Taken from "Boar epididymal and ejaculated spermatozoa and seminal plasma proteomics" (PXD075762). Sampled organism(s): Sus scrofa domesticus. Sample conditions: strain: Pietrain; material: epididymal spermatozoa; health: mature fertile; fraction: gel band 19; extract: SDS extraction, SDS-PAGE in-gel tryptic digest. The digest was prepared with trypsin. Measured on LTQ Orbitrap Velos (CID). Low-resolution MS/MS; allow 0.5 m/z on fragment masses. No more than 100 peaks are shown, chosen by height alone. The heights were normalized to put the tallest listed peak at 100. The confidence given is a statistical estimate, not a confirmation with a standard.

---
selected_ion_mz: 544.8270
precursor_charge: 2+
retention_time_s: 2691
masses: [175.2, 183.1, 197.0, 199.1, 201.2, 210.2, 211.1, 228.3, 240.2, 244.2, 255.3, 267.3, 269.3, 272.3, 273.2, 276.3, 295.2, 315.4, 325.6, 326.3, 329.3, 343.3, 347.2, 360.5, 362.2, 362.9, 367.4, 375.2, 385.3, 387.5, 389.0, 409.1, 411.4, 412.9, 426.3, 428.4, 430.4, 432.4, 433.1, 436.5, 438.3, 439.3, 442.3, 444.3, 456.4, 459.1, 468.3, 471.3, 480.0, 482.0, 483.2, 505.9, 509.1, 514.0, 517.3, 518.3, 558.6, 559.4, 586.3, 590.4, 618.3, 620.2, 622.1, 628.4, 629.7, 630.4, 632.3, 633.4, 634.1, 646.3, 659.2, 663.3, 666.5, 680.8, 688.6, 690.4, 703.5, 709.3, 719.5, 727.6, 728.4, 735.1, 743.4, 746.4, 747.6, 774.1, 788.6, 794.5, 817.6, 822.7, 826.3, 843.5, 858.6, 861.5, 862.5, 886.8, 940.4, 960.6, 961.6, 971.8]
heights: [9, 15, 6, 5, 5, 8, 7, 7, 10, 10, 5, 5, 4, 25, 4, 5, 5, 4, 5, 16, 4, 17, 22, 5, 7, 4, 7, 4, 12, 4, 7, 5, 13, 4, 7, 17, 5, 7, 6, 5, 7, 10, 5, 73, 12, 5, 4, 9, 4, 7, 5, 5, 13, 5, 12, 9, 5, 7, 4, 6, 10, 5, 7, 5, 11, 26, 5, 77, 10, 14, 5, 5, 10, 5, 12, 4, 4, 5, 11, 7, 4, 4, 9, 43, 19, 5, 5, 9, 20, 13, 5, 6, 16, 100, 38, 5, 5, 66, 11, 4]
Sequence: KVDITFIPR [0.99]
Modifications: none; Molecular formula: C51H85N13O13; Calculated monoisotopic mass: 1087.6390 Da; Precursor error: +0.4 ppm; Bond coverage: 7 of 8; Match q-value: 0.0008; Measured neutral mass: 1087.639 Da; Stretches of unproven order: T5-F6
Fragment ions: y1+ (175.2) | b2-H2O+ (210.2) | b2+ (228.3) | y2+ (272.3) | b3-NH3+ (326.3) | b3+ (343.3) | y3+ (385.3) | b4-H2O+ (438.3) | b4-NH3+ (439.3) | b4+ (456.4) | y5+ (633.4) | y6+ (746.4) | y6+ isotope (747.6) | b7+ (817.6) | y7-H2O+ (843.5) | y7+ (861.5) | y7+ isotope (862.5) | y8+ (960.6) | y8+ isotope (961.6)